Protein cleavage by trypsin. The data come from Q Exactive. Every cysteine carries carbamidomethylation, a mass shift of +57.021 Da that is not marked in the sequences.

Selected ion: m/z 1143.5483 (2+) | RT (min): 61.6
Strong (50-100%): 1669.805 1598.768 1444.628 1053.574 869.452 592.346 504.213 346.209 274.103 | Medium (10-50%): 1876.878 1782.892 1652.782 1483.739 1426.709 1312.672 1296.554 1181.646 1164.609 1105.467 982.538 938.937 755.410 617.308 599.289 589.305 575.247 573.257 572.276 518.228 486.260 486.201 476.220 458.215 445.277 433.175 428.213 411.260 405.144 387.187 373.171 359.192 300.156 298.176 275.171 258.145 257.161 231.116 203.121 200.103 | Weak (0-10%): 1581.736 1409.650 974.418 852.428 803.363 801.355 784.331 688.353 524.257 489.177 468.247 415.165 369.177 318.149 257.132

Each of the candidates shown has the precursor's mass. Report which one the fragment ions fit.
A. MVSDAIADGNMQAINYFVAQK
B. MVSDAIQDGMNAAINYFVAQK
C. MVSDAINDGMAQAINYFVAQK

Select A (MVSDAIADGNMQAINYFVAQK).

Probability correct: 0.99
Marked peaks: 200.103 -> int QA, 203.121 -> a2, 231.116 -> b2, 257.161 -> y2-H2O, 258.145 -> y2-NH3, 274.103 -> int SDA, 275.171 -> y2, 300.156 -> int DAI, 318.149 -> b3, 346.209 -> y3, 373.171 -> int VSDA, 387.187 -> int SDAI, 415.165 -> b4-H2O, 433.175 -> b4, 445.277 -> y4, 476.220 -> a5, 486.201 -> b5-H2O, 504.213 -> b5, 524.257 -> int NYFV, 592.346 -> y5, 599.289 -> b6-H2O, 755.410 -> y6, 803.363 -> b8, 852.428 -> y7-NH3, 869.452 -> y7, 974.418 -> b10, 982.538 -> y8, 1053.574 -> y9, 1105.467 -> b11, 1164.609 -> y10-NH3, 1312.672 -> y11, 1426.709 -> y12, 1483.739 -> y13, 1581.736 -> y14-NH3, 1598.768 -> y14, 1652.782 -> y15-NH3, 1669.805 -> y15, 1782.892 -> y16